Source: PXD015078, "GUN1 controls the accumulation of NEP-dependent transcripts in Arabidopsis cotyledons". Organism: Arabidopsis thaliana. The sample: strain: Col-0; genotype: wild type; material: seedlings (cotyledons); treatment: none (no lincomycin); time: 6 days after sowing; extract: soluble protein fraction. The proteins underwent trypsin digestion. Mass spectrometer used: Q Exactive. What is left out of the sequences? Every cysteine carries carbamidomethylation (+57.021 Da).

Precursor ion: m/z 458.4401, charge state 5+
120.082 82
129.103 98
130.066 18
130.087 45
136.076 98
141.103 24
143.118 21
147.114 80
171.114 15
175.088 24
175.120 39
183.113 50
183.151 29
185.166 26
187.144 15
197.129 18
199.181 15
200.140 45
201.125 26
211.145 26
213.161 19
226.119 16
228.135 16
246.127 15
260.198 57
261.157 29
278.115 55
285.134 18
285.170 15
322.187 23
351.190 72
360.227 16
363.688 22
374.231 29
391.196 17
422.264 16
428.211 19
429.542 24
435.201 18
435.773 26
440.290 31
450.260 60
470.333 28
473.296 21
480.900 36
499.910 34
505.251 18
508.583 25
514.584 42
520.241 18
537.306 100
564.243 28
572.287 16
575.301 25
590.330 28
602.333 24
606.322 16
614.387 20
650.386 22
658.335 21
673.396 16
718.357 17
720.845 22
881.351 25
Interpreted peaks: y1 +K = 147.11, y2 +I = 260.20, y4 +YN = 537.31, y5 +L = 650.39, y6(2+) +P = 374.23, b3 +RGH = 351.19, b4 +V = 450.26, b6(2+) +FE = 363.69, b7(2+) +E = 428.21, b10(3+) +M[Oxidation]QR = 429.54, b12(2+) +PG = 720.85, b12(3+) = 480.90, b13(3+) +T = 514.58, y1-H2O = 129.10, y1-NH3 = 130.09, a4 = 422.26, internal-PL-CO = 183.15, internal-NI-CO = 200.14, internal-PL = 211.15, internal-NI = 228.14, internal-YN = 278.12, internal-QR = 285.17, internal-LYN = 391.20, imm. F = 120.08, imm. Y = 136.08
Candidate sequences:
- RGHVFEEM[Oxidation]QRPGTPLYNIK (prob. 99%)
Bonds covered: 11 of 18; Neutral mass: 2287.164 Da